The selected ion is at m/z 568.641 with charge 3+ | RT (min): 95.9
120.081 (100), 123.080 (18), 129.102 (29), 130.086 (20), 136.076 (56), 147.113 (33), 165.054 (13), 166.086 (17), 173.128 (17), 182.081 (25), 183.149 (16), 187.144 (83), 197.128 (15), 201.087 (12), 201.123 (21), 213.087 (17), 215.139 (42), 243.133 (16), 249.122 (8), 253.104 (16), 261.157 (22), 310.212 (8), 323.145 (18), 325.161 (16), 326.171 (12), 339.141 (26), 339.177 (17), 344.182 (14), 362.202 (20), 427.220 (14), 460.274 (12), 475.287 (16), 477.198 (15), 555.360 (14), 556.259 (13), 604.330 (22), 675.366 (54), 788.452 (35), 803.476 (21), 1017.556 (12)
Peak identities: a2 (187.144), y6 (675.366), b2 (215.139), y7 (788.452), y1 (147.113), y1-H2O (129.102), y5 (604.330), y2 (261.157), y3 (362.202), y1-NH3 (130.086), y4 (475.287), int IE (243.133), b2-H2O (197.128), b4-H2O (427.220), b3 (344.182), b3-H2O (326.171), y9 (1017.556), int AE (201.087)
Top candidate: TIETLETQLAELTNK
Confidence in the match: firm
Modified residues: none | Chemical formula: C73H126N18O28 | Calculated mass: 1702.8989 Da | Protein: Ankyrin repeat protein 3 (GL50803_0040831, A0A644EZ15) | Organism: Giardia intestinalis | Neutral mass: 1702.901 Da | Residues the ladder does not order: T1-I2, T4-E6, T7-Q8

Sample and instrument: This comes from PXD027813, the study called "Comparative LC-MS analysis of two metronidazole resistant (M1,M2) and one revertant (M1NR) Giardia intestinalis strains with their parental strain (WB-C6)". Source species: Giardia lamblia ATCC 50803. Recorded for this sample: material: trophozoite cells; medium: TYI-S-33; strain: WB-C6; genotype: parental, metronidazole sensitive. Proteolytic enzyme: trypsin. Run on Q Exactive Plus, fragmented with HCD.